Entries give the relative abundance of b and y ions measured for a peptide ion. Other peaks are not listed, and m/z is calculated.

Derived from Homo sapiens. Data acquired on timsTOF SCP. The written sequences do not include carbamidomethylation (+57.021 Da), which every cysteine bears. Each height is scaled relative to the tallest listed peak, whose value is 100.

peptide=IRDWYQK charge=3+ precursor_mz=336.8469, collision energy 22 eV
275.171 48 y2
385.219 100 b3
438.235 61 y3
448.225 67 y6^2+
571.299 51 b4
734.362 32 b5
739.341 65 y5

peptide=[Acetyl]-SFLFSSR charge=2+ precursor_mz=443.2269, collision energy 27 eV
262.151 32 y2
277.118 28 b2
349.183 11 y3
390.202 42 b3
496.251 100 y4
609.336 50 y5
756.404 38 y6

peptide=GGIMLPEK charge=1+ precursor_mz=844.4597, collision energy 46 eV
359.175 23 b4
373.208 44 y3
472.259 100 b5
486.292 31 y4
569.312 25 b6

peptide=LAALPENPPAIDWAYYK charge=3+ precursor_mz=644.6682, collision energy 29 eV
256.166 50 b3
369.250 32 b4
466.302 46 b5
473.239 24 y3
544.277 62 y4
595.345 16 b6
612.308 100 y10^2+
709.388 53 b7
730.356 37 y5
782.378 51 y13^2+
806.441 28 b8
845.383 30 y6
958.467 36 y7
974.531 11 b10
1029.504 36 y8
1126.557 54 y9
1223.609 64 y10

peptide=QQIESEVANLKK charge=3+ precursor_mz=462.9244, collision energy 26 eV
287.190 81 y5^2+
370.208 73 b3
388.292 66 y3
444.761 84 y8^2+
499.251 51 b4
502.335 61 y4
509.282 77 y9^2+
573.372 84 y5
586.283 84 b5
620.830 7 b11^2+
672.440 71 y6
715.326 56 b6
801.483 75 y7
888.515 96 y8
999.474 100 b9
1017.557 7 y9

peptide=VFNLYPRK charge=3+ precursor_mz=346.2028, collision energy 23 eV
400.267 72 y3
474.271 48 b4
563.330 100 y4
637.334 8 b5
676.414 75 y5
790.457 35 y6